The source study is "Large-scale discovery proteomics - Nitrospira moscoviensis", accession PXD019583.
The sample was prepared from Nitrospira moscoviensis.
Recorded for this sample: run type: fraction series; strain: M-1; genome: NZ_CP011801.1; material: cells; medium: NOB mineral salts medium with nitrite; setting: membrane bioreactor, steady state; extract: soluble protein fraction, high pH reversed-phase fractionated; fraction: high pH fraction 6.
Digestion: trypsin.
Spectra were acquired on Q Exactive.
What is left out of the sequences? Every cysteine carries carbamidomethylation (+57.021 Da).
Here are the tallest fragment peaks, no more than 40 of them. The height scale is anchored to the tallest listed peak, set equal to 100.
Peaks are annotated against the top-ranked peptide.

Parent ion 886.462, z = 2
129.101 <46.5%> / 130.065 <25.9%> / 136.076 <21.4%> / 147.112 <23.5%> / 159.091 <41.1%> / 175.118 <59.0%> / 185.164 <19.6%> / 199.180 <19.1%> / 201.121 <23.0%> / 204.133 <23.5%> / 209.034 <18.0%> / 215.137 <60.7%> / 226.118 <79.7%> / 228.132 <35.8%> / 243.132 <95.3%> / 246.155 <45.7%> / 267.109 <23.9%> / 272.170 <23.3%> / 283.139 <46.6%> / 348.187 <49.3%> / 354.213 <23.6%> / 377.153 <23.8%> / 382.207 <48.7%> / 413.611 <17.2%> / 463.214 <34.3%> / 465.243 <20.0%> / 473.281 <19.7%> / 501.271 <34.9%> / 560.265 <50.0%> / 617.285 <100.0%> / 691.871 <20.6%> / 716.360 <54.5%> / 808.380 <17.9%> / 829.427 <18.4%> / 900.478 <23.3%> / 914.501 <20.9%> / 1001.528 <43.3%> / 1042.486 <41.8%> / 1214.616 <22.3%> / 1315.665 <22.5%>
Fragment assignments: y1 at 147.112; y2 at 204.133; y4 at 348.187; y5 at 463.214; y6 at 560.265; y7 at 617.285; y8 at 716.360; y9 at 829.427; y10 at 900.478; y11 at 1001.528; y11^2 at 501.271; y15^2 at 691.871; b2 at 243.132; y1-H2O at 129.101; a2 at 215.137; internal VT at 201.121; internal PQ at 226.118; internal PQG at 283.139; internal PQGV at 382.207
Ranked matches:
1. IEFPQGVTAIVGPN(deam)GSGK [firm]
Formula: C79H126N20O26
Share of listed intensity explained: 61%
Cleavages seen: 12 of 17
Species: Nitrospira moscoviensis
Order taken from the database: I1-E2, P4-V7, G15-S16